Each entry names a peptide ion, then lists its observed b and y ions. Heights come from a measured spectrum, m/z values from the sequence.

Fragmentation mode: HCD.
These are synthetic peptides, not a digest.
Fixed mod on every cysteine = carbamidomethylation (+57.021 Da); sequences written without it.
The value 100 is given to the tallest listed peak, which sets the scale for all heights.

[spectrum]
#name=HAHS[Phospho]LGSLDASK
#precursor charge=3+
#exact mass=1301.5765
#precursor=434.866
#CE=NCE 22
Product m/z;Abundance;Annotation
147.113;19;y1
173.585;7;b3(2+)
209.103;6;b2
234.145;8;y2
257.084;19;b4(2+)
267.150;3;y5(2+)
305.182;38;y3
310.666;6;y6(2+)
313.626;13;b5(2+)
342.137;28;b6(2+)
346.162;10;b3
385.653;16;b7(2+)
395.719;4;y8(2+)
420.209;30;y4
499.708;38;b9(2+)
533.293;31;y5
535.227;9;b10(2+)
578.743;4;b11(2+)
620.325;41;y6
677.346;100;y7
790.430;7;y8

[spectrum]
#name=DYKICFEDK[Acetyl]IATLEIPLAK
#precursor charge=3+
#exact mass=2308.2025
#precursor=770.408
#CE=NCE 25
Product m/z;Abundance;Annotation
147.113;5;y1
218.150;4;y2
392.252;6;y7(2+)
407.193;6;b3
428.287;59;y4
442.776;5;y8(2+)
478.295;4;y9(2+)
520.277;10;b4
534.837;1;y10(2+)
541.371;22;y5
619.890;1;y11(2+)
621.279;42;b9(2+)
670.413;59;y6
677.821;19;b10(2+)
680.307;11;b5
713.340;12;b11(2+)
763.863;14;b12(2+)
783.497;39;y7
827.376;7;b6
884.545;73;y8
884.927;7;b14(2+)
955.582;100;y9
956.418;6;b7
1068.666;18;y10
1071.445;8;b8
1241.551;42;b9
1354.635;11;b10
1425.672;4;b11

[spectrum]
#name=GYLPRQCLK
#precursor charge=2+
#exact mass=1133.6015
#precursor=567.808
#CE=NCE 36
Product m/z;Abundance;Annotation
147.113;15;y1
221.092;41;b2
260.197;5;y2
334.176;6;b3
401.224;26;y6(2+)
420.228;3;y3
438.213;1;b7(2+)
457.766;13;y7(2+)
539.297;2;y8(2+)
548.286;3;y4
587.330;3;b5
704.387;4;y5
715.389;4;b6
801.440;100;y6
875.419;14;b7
914.524;20;y7
988.503;6;b8

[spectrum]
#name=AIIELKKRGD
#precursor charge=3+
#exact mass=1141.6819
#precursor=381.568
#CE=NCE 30
Product m/z;Abundance;Annotation
134.045;1;y1
185.128;8;b2
302.182;4;y5(2+)
347.167;4;y3
358.724;28;y6(2+)
423.246;23;y7(2+)
475.262;19;y4
479.788;100;y8(2+)
536.330;15;y9(2+)
603.357;17;y5
716.441;27;y6
845.484;16;y7

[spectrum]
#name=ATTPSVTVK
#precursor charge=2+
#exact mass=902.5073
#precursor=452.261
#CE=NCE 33
Product m/z;Abundance;Annotation
147.113;23;y1
173.092;14;b2
246.181;7;y2
315.695;58;y6(2+)
347.229;24;y3
366.219;4;y7(2+)
446.297;11;y4
533.329;27;y5
630.382;100;y6
731.430;31;y7
832.477;3;y8

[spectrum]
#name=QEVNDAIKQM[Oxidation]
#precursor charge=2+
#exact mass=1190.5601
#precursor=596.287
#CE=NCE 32
Product m/z;Abundance;Annotation
166.053;20;y1
258.108;45;b2
294.112;34;y2
357.177;16;b3
422.207;100;y3
471.220;2;b4
535.291;35;y4
586.247;1;b5
606.328;32;y5
721.355;24;y6
835.398;30;y7
898.463;2;b8
934.466;19;y8
1026.521;1;b9
1063.509;3;y9

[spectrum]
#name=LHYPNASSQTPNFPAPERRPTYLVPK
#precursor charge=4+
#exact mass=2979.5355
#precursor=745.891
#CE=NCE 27
Product m/z;Abundance;Annotation
147.113;7;y1
244.166;29;y2
251.150;93;b2
392.193;7;b7(2+)
414.214;93;b3
550.262;7;b10(2+)
628.016;29;y16(3+)
762.438;14;y13(2+)
783.378;7;b7
856.450;100;y23(3+)
910.805;71;y24(3+)
913.133;21;b24(3+)
941.520;93;y16(2+)
992.044;29;y17(2+)
998.469;14;b9
1056.073;7;y18(2+)
1143.105;7;y20(2+)
1235.646;14;y22(2+)

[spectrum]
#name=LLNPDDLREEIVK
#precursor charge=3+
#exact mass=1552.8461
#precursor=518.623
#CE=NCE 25
Product m/z;Abundance;Annotation
147.113;2;y1
227.175;12;b2
246.181;1;y2
341.218;3;b3
443.771;7;y7(2+)
501.285;1;y8(2+)
558.798;1;y9(2+)
607.325;35;y10(2+)
664.346;100;y11(2+)
720.888;18;y12(2+)

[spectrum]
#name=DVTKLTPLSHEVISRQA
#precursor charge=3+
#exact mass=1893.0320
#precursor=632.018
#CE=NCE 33
Product m/z;Abundance;Annotation
215.103;42;b2
218.114;3;y2
316.150;15;b3
374.215;6;y3
378.219;3;b7(2+)
461.247;28;y4
470.254;45;y8(2+)
513.770;23;y9(2+)
546.806;14;b10(2+)
557.329;15;b5
570.312;5;y10(2+)
574.331;52;y5
611.327;36;b11(2+)
618.838;100;y11(2+)
658.377;18;b6
660.862;15;b12(2+)
669.362;60;y12(2+)
673.399;70;y6
717.404;10;b13(2+)
725.904;40;y13(2+)
755.430;1;b7
789.952;23;y14(2+)
802.442;58;y7
840.476;25;y15(2+)
868.514;5;b8
939.501;13;y8
955.546;10;b9
1026.533;13;y9
1139.617;3;y10
1236.670;15;y11
1337.717;3;y12
1450.801;1;y13

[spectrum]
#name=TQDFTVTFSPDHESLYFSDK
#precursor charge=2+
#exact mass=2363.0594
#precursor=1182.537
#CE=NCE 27
Product m/z;Abundance;Annotation
230.114;30;b2
345.140;49;b3
349.172;53;y3
492.209;30;b4
496.240;44;y4
593.257;26;b5
659.304;34;y5
692.325;19;b6
836.878;23;y14(2+)
859.420;21;y7
936.936;18;y16(2+)
1010.470;50;y17(2+)
1067.984;22;y18(2+)
1125.521;22;y9
1337.601;87;y11
1424.633;99;y12
1505.654;14;b13
1571.701;37;y13
1672.749;100;y14
1771.817;28;y15

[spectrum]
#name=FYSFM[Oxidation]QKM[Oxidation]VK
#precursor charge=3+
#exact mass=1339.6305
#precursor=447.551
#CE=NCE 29
Product m/z;Abundance;Annotation
147.113;29;y1
246.181;12;y2
311.139;8;b2
325.189;6;y5(2+)
393.217;15;y3
398.171;2;b3
398.706;27;y6(2+)
472.241;24;y7(2+)
515.757;100;y8(2+)
521.312;11;y4
597.288;43;y9(2+)
649.370;24;y5
796.406;18;y6
943.474;2;y7
1030.506;1;y8

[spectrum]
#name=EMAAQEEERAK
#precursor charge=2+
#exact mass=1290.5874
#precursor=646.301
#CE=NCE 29
Product m/z;Abundance;Annotation
147.113;13;y1
261.090;54;b2
332.127;44;b3
374.251;36;y3
480.741;20;y8(2+)
503.294;20;y4
516.259;69;y9(2+)
581.780;11;y10(2+)
632.336;48;y5
761.379;100;y6
889.437;71;y7
960.474;72;y8
1031.512;60;y9

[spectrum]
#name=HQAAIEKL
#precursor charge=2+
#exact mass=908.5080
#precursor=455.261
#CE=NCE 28
Product m/z;Abundance;Annotation
132.102;25;y1
260.197;41;y2
266.125;45;b2
337.162;13;b3
389.239;12;y3
408.199;32;b4
521.283;58;b5
644.398;28;y6
650.326;100;b6
778.421;23;b7

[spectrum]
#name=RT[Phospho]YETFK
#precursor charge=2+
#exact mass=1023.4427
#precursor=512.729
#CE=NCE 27
Product m/z;Abundance;Annotation
147.113;100;y1
294.181;51;y2
338.122;36;b2
366.142;4;b5(2+)
395.229;50;y3
501.186;2;b3
524.271;5;y4
630.228;36;b4
687.335;20;y5
731.276;21;b5
878.344;22;b6